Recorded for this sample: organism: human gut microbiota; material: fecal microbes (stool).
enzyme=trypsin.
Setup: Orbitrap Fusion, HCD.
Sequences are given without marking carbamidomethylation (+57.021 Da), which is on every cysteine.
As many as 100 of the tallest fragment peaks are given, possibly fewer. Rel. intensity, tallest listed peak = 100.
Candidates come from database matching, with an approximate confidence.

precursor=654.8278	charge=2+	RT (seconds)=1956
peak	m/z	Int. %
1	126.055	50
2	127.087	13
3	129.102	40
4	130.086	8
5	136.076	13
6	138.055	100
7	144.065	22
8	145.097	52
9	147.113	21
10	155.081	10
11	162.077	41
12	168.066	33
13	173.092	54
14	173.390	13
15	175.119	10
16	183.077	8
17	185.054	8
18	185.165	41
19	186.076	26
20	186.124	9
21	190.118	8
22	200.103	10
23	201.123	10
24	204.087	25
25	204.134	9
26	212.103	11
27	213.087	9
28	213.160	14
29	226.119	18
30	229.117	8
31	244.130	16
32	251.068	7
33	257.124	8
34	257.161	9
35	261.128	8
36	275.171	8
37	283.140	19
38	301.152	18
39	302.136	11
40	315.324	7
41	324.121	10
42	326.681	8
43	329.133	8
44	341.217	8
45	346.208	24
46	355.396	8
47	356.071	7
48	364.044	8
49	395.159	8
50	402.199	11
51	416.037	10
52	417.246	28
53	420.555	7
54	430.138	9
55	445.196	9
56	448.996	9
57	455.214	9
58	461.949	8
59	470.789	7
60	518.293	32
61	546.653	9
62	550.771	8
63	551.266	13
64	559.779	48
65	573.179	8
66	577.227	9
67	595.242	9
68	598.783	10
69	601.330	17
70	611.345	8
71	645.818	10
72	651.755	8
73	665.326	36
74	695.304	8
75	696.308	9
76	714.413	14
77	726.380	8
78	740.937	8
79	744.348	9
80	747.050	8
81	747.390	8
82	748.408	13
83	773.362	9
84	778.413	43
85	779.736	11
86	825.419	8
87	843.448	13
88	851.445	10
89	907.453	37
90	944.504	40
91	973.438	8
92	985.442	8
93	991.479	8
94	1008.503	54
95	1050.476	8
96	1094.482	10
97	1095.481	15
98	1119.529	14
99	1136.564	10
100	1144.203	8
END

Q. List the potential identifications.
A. TAQTELM(ox)TAAQK
Confidence: 99%

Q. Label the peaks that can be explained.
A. [(129.102, "y1-18"), (130.086, "y1-17"), (145.097, "a2"), (147.113, "y1"), (155.081, "b2-18"), (173.092, "b2"), (226.119, "int TAA-18"), (244.130, "int TAA"), (257.161, "y2-18"), (275.171, "y2"), (283.140, "b3-18"), (301.152, "b3"), (346.208, "y3"), (402.199, "b4"), (417.246, "y4"), (518.293, "y5"), (559.779, "y10-18(2+)"), (601.330, "y6-64"), (645.818, "prec-18(2+)"), (665.326, "y6"), (714.413, "y7-64"), (778.413, "y7"), (907.453, "y8"), (944.504, "y9-64"), (991.479, "y9-17"), (1008.503, "y9"), (1119.529, "y10-17"), (1136.564, "y10")]

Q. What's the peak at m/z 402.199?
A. m/z 402.199, ion b4, the first 4 residues (TAQT), charge 1+.

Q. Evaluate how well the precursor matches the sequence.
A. With a calculated m/z of 654.8268, the error comes to +1.5 ppm.

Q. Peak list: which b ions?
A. b2, b3 and b4.

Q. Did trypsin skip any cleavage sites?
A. The peptide contains none.